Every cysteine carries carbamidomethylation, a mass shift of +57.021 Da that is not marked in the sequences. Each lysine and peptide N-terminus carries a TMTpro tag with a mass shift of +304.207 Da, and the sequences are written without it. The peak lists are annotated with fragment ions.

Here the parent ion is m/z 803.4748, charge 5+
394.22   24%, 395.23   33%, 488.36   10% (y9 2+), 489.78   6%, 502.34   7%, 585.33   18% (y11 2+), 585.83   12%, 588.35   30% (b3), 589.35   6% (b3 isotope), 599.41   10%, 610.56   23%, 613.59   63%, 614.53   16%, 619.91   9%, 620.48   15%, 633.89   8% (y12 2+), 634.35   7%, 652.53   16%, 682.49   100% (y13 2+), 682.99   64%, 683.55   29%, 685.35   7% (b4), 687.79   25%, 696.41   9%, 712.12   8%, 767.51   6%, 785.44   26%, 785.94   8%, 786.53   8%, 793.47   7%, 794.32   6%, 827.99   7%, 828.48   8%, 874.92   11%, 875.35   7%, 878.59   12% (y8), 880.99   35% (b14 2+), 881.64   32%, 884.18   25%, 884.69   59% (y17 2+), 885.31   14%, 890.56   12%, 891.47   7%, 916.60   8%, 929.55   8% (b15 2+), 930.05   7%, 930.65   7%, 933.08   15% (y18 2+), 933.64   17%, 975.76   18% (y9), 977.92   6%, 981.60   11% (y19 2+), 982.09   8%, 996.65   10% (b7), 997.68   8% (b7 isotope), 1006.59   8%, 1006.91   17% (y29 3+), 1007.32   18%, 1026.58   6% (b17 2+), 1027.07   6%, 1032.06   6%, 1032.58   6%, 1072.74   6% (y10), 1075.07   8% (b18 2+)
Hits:
  AVLPPTLPQPASHFPPPPPPPPLPPPPPPLAPVLLR: fairly confident
Modified residues: only the fixed ones
Mass error: -0.5 ppm
Bond coverage: 14 of 35
Source protein: Proline-rich protein 11 (PRR11, Q96HE9)
Location: 171-206
Protein's organism: Homo sapiens
Precursor neutral mass: 4012.338 Da
Order not shown by the fragments: A1-L3, P5-L7, P8-F14, P20-L23, P29-R36

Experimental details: Species sampled: Homo sapiens. Ramos cells treated with competitors (50 µM, 3 h) then alkyne probes (10 µM, 1 h); lysate click-conjugated to biotin-azide, streptavidin-enriched, on-bead trypsin digest, TMT labelled, fractionated; C18 nanoLC, Orbitrap MS3-based TMT quantification. Experimental condition: strain: Ramos; material: cells; extract: streptavidin enrichment of probe-labelled proteins (protein-directed ABPP); method: TMT multiplex, MS3, Orbitrap; multiplexed conditions: DMSO or competitors FWG-1A, FWG-1B, FWG-2A, FWG-2B (50 µM, 3 h) followed by alkyne probes FWG-3A, FWG-3B, FWG-4A, FWG-4B (10 µM, 1 h); fraction: 01. Cleavage enzyme: trypsin. Tandem mass spectra were obtained by CID. The fragment scans are low resolution (about ±0.5 m/z).